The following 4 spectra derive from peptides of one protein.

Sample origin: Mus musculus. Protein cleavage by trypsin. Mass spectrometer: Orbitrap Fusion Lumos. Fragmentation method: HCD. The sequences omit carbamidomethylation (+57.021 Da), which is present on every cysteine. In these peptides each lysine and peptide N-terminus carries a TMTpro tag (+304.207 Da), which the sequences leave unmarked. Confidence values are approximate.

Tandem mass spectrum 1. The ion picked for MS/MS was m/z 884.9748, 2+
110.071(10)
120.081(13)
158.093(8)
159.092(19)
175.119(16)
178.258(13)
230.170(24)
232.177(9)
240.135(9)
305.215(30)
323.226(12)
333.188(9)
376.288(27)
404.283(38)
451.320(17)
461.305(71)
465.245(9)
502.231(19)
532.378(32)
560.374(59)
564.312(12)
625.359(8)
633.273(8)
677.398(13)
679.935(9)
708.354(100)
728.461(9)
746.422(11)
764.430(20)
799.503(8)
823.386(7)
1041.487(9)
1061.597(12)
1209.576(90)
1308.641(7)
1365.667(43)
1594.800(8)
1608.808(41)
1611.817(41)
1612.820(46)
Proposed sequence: VGVPAAFDMMLTGR, probability 99%
Marked peaks: 120.081 (immonium F), 158.093 (y1-NH3), 175.119 (y1), 240.135 (int. PAA), 305.215 (cleaved tag), 333.188 (y3), 376.288 (a1), 404.283 (b1), 461.305 (b2), 502.231 (int. PAAFD), 532.378 (a3), 560.374 (b3), 633.273 (int. PAAFDM), 708.354 (y6), 728.461 (b5), 799.503 (b6), 823.386 (y7), 1041.487 (y9), 1061.597 (b8), 1209.576 (y11), 1308.641 (y12), 1365.667 (y13)

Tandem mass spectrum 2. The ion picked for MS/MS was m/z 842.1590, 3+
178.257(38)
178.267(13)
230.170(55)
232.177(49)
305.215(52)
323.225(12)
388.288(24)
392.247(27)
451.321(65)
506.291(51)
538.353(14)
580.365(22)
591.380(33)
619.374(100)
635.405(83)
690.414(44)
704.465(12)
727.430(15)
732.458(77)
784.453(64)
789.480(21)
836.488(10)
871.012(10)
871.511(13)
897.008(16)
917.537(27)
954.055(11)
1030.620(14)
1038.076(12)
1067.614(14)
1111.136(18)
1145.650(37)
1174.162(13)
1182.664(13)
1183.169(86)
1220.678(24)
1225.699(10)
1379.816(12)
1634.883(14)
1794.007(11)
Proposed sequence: SNLIGQLDYKGFEK, probability 99%
Marked peaks: 305.215 (cleaved tag), 392.247 (b1), 451.321 (y1), 506.291 (b2), 580.365 (y2), 591.380 (a3), 619.374 (b3), 690.414 (y6++), 704.465 (a4), 727.430 (y3), 732.458 (b4), 784.453 (y4), 789.480 (b5), 836.488 (p-NH3+++), 871.012 (b10++), 871.511 (b10++ 13C), 897.008 (y10++), 917.537 (b6), 1030.620 (b7), 1145.650 (b8), 1379.816 (y6)

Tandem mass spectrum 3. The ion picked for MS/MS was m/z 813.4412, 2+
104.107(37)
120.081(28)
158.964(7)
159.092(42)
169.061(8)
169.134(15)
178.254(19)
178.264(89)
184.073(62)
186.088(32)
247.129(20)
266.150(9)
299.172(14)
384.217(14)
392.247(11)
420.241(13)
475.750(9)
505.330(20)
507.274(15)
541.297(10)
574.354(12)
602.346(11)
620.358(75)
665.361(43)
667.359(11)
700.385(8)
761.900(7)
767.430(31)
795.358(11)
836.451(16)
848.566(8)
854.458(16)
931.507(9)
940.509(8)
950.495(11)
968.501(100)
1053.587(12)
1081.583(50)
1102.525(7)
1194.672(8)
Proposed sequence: DSIFSNLIGQLD, probability 99%
Marked peaks: 120.081 (immonium F), 186.088 (int. GQ), 247.129 (y2), 299.172 (int. IGQ), 392.247 (a1), 420.241 (b1), 507.274 (b2), 602.346 (b3-H2O), 620.358 (b3), 767.430 (b4), 836.451 (b5-H2O), 854.458 (b5), 940.509 (a6), 950.495 (b6-H2O), 968.501 (b6), 1053.587 (a7), 1081.583 (b7), 1194.672 (b8)

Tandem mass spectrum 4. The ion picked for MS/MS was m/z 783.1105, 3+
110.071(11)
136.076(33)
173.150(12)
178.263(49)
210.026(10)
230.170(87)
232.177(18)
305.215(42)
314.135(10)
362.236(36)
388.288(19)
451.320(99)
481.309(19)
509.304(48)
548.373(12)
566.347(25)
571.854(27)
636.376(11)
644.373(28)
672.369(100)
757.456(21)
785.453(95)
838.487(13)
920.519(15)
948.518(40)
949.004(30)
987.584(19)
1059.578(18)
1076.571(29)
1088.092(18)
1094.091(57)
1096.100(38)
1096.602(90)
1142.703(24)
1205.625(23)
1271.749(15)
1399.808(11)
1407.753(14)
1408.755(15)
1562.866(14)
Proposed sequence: GFYIYQEGSKN[+0.9840]K, probability 99%
Marked peaks: 136.076 (immonium Y), 305.215 (cleaved tag), 362.236 (b1), 451.320 (y1), 481.309 (a2), 509.304 (b2), 566.347 (y2), 571.854 (y5++), 636.376 (y6++), 644.373 (a3), 672.369 (b3), 757.456 (a4), 785.453 (b4), 838.487 (y9++), 920.519 (a5), 948.518 (b5), 949.004 (b11++), 1076.571 (b6), 1142.703 (y5), 1205.625 (b7), 1271.749 (y6), 1399.808 (y7), 1562.866 (y8)

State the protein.
Trifunctional enzyme subunit alpha, mitochondrial (Hadha, Q8BMS1).

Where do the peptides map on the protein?
VGVPAAFDMMLTGR (192-205), DSIFSNLIGQLD (423-434), SNLIGQLDYKGFEK (427-440), GFYIYQEGSKNK (635-646).

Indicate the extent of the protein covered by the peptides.
6% of the protein: 44 of 763 residues.